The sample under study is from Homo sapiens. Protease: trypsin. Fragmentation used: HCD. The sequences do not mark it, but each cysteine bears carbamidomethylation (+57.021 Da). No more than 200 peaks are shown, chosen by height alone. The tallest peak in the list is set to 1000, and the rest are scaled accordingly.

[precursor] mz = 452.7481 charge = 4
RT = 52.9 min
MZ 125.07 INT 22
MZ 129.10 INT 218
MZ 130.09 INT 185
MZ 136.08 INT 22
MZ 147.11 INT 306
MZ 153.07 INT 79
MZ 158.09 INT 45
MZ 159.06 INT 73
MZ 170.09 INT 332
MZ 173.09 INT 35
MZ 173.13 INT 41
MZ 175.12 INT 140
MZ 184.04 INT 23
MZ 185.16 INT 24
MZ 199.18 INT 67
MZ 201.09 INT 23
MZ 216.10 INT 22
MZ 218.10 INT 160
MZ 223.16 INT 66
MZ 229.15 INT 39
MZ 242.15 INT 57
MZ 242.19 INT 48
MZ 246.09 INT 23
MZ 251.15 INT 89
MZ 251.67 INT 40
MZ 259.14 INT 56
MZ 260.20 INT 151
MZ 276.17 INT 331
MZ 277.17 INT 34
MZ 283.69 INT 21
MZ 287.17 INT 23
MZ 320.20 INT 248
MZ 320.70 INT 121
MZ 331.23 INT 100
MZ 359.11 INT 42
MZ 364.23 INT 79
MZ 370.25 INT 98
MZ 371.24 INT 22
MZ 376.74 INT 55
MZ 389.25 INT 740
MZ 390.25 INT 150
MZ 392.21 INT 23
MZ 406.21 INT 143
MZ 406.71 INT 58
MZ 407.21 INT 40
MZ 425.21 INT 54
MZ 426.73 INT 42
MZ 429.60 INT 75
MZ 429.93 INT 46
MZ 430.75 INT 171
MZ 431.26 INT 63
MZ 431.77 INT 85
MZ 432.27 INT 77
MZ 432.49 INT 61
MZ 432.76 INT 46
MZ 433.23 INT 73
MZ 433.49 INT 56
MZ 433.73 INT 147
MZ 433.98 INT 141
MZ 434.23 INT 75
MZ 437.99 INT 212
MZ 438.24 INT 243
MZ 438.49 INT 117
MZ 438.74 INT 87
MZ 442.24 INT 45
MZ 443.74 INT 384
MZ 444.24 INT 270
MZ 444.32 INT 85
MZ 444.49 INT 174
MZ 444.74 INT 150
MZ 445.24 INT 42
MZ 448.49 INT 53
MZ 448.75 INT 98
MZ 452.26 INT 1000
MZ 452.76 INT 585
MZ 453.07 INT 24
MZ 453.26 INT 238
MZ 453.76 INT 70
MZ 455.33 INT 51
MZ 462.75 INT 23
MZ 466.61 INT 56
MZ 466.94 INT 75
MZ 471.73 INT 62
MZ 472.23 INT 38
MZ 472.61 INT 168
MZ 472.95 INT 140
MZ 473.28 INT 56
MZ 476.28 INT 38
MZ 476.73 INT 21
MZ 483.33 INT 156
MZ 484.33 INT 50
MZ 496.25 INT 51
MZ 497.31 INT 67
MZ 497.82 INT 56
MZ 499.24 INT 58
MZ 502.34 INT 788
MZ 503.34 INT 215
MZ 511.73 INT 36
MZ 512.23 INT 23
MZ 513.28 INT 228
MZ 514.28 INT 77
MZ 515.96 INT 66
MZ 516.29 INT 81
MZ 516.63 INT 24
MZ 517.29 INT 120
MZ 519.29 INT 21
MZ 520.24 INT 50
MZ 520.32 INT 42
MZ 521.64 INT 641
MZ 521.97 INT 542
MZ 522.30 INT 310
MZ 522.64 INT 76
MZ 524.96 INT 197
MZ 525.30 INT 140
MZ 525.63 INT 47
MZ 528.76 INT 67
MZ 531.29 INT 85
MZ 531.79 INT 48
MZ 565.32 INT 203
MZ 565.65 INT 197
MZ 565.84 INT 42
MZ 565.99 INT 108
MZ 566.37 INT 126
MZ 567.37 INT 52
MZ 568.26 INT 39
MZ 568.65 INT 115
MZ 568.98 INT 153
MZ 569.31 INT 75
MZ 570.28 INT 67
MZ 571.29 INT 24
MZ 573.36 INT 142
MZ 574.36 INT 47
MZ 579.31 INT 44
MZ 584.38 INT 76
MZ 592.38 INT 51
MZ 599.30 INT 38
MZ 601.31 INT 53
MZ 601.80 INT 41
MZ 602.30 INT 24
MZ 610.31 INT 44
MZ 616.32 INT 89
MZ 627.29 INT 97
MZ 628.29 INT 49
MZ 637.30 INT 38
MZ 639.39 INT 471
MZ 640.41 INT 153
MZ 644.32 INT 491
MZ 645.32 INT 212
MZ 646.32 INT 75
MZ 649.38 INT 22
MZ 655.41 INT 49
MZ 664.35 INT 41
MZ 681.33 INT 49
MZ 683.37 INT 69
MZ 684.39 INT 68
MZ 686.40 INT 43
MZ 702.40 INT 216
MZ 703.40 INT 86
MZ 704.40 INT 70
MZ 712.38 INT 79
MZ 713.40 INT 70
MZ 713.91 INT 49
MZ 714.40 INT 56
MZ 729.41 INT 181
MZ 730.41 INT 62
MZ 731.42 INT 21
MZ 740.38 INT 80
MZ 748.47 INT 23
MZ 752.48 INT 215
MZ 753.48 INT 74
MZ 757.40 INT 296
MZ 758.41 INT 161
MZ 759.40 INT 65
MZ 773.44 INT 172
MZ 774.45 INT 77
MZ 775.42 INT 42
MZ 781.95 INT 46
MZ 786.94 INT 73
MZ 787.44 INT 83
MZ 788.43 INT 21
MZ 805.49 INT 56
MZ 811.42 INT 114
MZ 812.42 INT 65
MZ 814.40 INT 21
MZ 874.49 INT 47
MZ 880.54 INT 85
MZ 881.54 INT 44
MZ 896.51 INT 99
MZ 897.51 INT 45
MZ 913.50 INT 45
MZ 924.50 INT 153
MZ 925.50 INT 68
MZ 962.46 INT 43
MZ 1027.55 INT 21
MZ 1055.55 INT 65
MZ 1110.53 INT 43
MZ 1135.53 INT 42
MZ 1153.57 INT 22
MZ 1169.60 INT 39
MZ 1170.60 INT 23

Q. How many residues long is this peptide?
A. Peptide length = 14 residues.

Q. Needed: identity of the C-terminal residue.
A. R (arginine).

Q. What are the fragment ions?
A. {"175.12": "y1", "276.17": "y2", "389.25": "y3", "502.34": "y4", "251.67": "y4++", "639.39": "y5", "320.20": "y5++", "752.48": "y6", "376.74": "y6++", "880.54": "y7", "497.31": "y8++", "565.84": "y9++", "429.60": "y10+++", "472.61": "y11+++", "781.95": "y12++", "521.64": "y12+++", "565.32": "y13+++", "246.09": "b2", "528.76": "b8++", "1169.60": "b9", "158.09": "y1-NH3", "259.14": "y2-NH3", "371.24": "y3-H2O", "484.33": "y4-H2O", "431.77": "y7-H2O++", "773.44": "y12-NH3++", "520.24": "b8-NH3++", "218.10": "a2", "448.49": "p-NH3++++", "364.23": "int. IHL", "570.28": "int. FERH", "277.17": "y2 isotope", "320.70": "y5++ isotope", "390.25": "y3 isotope", "429.93": "y10+++ isotope", "432.27": "y7-H2O++ isotope", "448.75": "p-NH3++++ isotope", "472.95": "y11+++ isotope", "473.28": "y11+++ 2nd isotope", "497.82": "y8++ isotope", "503.34": "y4 isotope", "521.97": "y12+++ isotope", "522.30": "y12+++ 2nd isotope", "522.64": "y12+++ 3rd isotope", "565.65": "y13+++ isotope", "565.99": "y13+++ 2nd isotope", "571.29": "int. FERH isotope", "753.48": "y6 isotope", "881.54": "y7 isotope", "1170.60": "b9 isotope"}

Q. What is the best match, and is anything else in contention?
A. NMFERHLQIHLITR
Confidence: 0.99

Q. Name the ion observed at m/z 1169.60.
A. m/z 1169.60: b9, the first 9 residues (NMFERHLQI), charge 1+.

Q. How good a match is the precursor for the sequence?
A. -2.3 ppm, based on a calculated m/z of 452.7492.

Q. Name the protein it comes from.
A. Zinc finger protein 827 (ZNF827, Q17R98), residues 1032 to 1045.

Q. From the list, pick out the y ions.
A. y1, y2, y3, y4, y5, y6, y7, y8, y9, y10, y11, y12 and y13.